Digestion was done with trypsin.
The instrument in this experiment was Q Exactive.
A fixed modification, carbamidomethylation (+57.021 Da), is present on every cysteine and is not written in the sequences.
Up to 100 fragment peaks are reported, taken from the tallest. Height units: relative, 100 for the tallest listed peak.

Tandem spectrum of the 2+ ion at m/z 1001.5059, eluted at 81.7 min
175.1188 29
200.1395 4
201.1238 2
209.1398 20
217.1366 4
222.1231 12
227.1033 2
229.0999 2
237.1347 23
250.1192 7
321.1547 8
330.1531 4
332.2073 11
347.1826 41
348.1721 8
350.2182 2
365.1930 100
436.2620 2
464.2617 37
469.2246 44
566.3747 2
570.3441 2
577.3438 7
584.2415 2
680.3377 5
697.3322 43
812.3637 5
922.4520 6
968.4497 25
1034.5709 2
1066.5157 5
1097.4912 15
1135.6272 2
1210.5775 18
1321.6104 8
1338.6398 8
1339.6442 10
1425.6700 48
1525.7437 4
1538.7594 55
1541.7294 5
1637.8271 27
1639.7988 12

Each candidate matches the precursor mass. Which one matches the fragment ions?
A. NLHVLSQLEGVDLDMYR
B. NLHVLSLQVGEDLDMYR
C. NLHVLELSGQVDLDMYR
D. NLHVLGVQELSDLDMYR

The answer is A, NLHVLSQLEGVDLDMYR.

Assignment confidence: 0.99
Explained peaks: 175.1188 [y_1 +R], 469.2246 [y_3 +MY], 584.2415 [y_4 +D], 697.3322 [y_5 +L], 812.3637 [y_6 +D], 968.4497 [y_8 +GV], 1097.4912 [y_9 +E], 1210.5775 [y_10 +L], 1338.6398 [y_11 +Q], 1425.6700 [y_12 +S], 1538.7594 [y_13 +L], 1637.8271 [y_14 +V], 365.1930 [b_3 +NLH], 464.2617 [b_4 +V], 577.3438 [b_5 +L], 1034.5709 [b_9], 321.1547 [y_2-NH3], 1321.6104 [y_11-NH3], 347.1826 [b_3-H2O], 348.1721 [b_3-NH3], 200.1395 [a_2], 201.1238 [LS internal], 209.1398 [HV-CO internal], 237.1347 [HV internal], 350.2182 [LHV internal], 1339.6442 [y_11 iso1]